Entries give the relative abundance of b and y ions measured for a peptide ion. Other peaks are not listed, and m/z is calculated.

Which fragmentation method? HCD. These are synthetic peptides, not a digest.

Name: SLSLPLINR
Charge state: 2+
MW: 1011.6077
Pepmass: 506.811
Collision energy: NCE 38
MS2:
175.119; 8 y1
201.123; 28 b2
288.155; 16 b3
289.162; 5 y2
306.695; 12 y5++
402.246; 8 y3
515.330; 9 y4
612.383; 100 y5
725.467; 9 y6
812.499; 48 y7

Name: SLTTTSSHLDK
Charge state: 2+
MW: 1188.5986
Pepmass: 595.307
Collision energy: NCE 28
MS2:
147.113; 9 y1
201.123; 76 b2
262.140; 18 y2
302.171; 28 b3
375.224; 10 y3
394.201; 5 y7++
403.219; 2 b4
444.725; 11 y8++
464.740; 5 b9++
495.249; 89 y9++
504.266; 1 b5
512.283; 9 y4
551.791; 9 y10++
599.315; 15 y5
686.347; 35 y6
787.394; 55 y7
815.389; 3 b8
888.442; 61 y8
928.473; 4 b9
989.490; 100 y9
1043.500; 5 b10

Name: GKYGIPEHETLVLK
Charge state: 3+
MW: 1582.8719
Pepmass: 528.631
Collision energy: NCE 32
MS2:
136.074; 7 Y immonium
147.113; 22 y1
186.124; 39 b2
260.197; 17 y2
349.187; 10 b3
359.265; 4 y3
406.208; 2 b4
420.253; 21 y7++
441.727; 2 b8++
472.349; 2 y4
484.774; 3 y8++
506.248; 2 b9++
519.293; 7 b5
533.301; 100 y9++
556.772; 6 b10++
573.397; 7 y5
589.843; 4 y10++
613.314; 6 b11++
618.353; 8 y11++
662.848; 3 b12++
699.885; 21 y12++
702.440; 10 y6
745.388; 2 b7
839.499; 9 y7
968.541; 3 y8
1065.594; 23 y9

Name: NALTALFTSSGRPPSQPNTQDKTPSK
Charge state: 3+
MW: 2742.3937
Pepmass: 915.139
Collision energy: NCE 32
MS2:
147.113; 5 y1
186.087; 49 b2
234.145; 7 y2
299.171; 61 b3
331.198; 60 y3
400.219; 21 b4
432.245; 26 y4
471.256; 23 b5
558.288; 5 y10++
560.340; 24 y5
584.340; 14 b6
675.367; 5 y6
731.409; 5 b7
762.886; 12 y14++
803.426; 2 y7
832.456; 3 b8
840.937; 4 y15++
869.448; 17 y16++
904.473; 6 y8
912.964; 18 y17++
956.480; 38 y18++
1007.003; 74 y19++
1018.516; 3 y9
1063.542; 2 b11
1080.538; 100 y20++
1115.569; 19 y10
1137.080; 50 y21++
1172.598; 36 y22++
1207.109; 2 b23++
1219.643; 5 b12
1223.122; 52 y23++
1279.664; 9 y24++
1330.660; 5 y12
1427.713; 1 y13
1524.765; 9 y14

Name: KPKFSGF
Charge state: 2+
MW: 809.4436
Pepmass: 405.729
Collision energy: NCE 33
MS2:
166.086; 46 y1
223.108; 21 y2
226.155; 45 b2
310.140; 7 y3
341.682; 10 y6++
354.250; 1 b3
457.208; 12 y4
501.318; 2 b4
585.303; 20 y5
588.350; 3 b5
645.372; 8 b6
682.356; 100 y6